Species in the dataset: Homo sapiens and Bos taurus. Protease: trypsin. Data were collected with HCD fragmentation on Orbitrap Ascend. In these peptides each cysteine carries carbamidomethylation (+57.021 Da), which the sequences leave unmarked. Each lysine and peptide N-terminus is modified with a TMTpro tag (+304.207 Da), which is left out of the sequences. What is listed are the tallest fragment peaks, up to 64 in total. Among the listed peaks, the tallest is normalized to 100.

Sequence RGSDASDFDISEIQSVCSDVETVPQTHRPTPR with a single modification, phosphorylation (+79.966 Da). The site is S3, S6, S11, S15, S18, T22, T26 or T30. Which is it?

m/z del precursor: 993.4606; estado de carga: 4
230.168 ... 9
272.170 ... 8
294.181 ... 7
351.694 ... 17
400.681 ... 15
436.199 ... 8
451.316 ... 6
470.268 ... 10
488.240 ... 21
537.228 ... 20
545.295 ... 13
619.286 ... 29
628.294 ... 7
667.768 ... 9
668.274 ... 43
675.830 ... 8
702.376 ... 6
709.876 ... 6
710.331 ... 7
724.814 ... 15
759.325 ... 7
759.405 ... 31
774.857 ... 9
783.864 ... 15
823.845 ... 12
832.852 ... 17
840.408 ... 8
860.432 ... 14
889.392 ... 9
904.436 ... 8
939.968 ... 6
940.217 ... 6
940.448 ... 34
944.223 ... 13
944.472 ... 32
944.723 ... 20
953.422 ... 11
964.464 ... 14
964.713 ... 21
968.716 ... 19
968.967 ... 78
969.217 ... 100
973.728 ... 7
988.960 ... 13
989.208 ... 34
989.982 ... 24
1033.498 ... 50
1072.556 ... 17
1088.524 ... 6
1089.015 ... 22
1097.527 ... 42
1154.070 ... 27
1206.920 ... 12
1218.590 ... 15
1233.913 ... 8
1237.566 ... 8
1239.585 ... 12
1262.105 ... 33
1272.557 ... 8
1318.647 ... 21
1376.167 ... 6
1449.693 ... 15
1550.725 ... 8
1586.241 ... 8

ion(s): b_4++ at 400.681, b_5++ at 436.199 and y_27++ at 1550.725 | fits: S3 | does not fit: S6. Localization to S3 is in line with b_9++ at 668.274, y_22++ at 1262.105 and y_23++ at 1318.647; localization to S11 is not. b_9++ at 668.274, y_18++ at 1033.498 and y_19++ at 1097.527: consistent with S3, not with S15. S3 bears the modification, and the peptide is RGS[Phospho]DASDFDISEIQSVCSDVETVPQTHRPTPR.

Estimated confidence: firm
Peaks accounted for:
272.170: y_2
470.268: y_4
545.295: y_9++
709.876: y_12++
759.405: y_13++
860.432: y_15++
940.448: y_16++
989.982: y_17++
1033.498: y_18++
1097.527: y_19++
1154.070: y_20++
1218.590: y_21++
1262.105: y_22++
1318.647: y_23++
1376.167: y_24++
1449.693: y_25++
1550.725: y_27++
1586.241: y_28++
400.681: b_4++
436.199: b_5++
537.228: b_7++
668.274: b_9++
724.814: b_10++
832.852: b_12++
889.392: b_13++
953.422: b_14++
1072.556: y_9-NH3
1088.524: y_19-H2O++
1089.015: y_19-NH3++
294.181: b_3-H3PO4++
702.376: b_4-H3PO4
351.694: b_4-H3PO4++
488.240: b_7-H3PO4++
1237.566: b_9-H3PO4
619.286: b_9-H3PO4++
675.830: b_10-H3PO4++
759.325: b_11-H2O++
783.864: b_12-H3PO4++
823.845: b_12-H2O++
840.408: b_13-H3PO4++
904.436: b_14-H3PO4++
968.967: p-H3PO4++++
988.960: p-H2O++++
989.208: p-NH3++++
969.217: p-H3PO4++++ isotope